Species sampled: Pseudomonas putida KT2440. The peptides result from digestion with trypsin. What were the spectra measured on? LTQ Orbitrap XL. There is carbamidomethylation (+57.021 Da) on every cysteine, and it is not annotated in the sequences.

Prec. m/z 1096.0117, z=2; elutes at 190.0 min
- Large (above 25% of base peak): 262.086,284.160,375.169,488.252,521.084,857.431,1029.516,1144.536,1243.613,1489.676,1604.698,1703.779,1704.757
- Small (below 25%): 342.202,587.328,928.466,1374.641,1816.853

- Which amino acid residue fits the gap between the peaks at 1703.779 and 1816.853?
  The match is leucine or isoleucine (L/I): gap 113.074, residue mass 113.084.

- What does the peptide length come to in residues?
  Peptide length = 20 residues.

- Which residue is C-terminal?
  K (lysine).

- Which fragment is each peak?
  857.431: y8
928.466: y9 +A
1029.516: y10 +T
1144.536: y11 +D
1243.613: y12 +V
1374.641: y13 +M
1489.676: y14 +D
1604.698: y15 +D
1703.779: y16 +V
1816.853: y17 +L
262.086: b2 +TC
375.169: b3 +I
488.252: b4 +L
587.328: b5 +V

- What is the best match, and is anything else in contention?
  TCILVDDMVDTAGTLCHAAK
Confidence in the match: confident, 99%

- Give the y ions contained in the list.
  y8, y9, y10, y11, y12, y13, y14, y15, y16 and y17.

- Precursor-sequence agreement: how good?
  The m/z should be 1096.0132 in theory, so the error is -1.4 ppm.